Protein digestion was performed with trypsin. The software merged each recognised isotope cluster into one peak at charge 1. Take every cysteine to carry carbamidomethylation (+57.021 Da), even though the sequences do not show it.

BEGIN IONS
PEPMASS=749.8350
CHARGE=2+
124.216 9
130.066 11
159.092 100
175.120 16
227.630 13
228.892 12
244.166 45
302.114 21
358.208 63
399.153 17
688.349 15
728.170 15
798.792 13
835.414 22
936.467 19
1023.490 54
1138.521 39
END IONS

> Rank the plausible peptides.
- SSWDSTFCAVNPK [0.99]

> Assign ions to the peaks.
- imm W, 159.09
- y(2), 244.17
- int(WD), 302.11
- y(3), 358.21
- y(6), 688.35
- y(7), 835.41
- y(8), 936.47
- y(9), 1023.49
- y(10), 1138.52

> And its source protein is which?
Coronin (LOC118275221, A0A9R0EXD6, Spodoptera frugiperda), residues 92 to 104; the same sequence is also encoded elsewhere (other genes: 2).

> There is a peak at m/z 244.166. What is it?
The signal at m/z 244.166 corresponds to y(2), namely the last 2 residues (PK), charge 1+.

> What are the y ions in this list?
y2, y3, y6, y7, y8, y9 and y10.

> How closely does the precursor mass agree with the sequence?
Theoretical m/z = 749.8352, thus error = -0.3 ppm.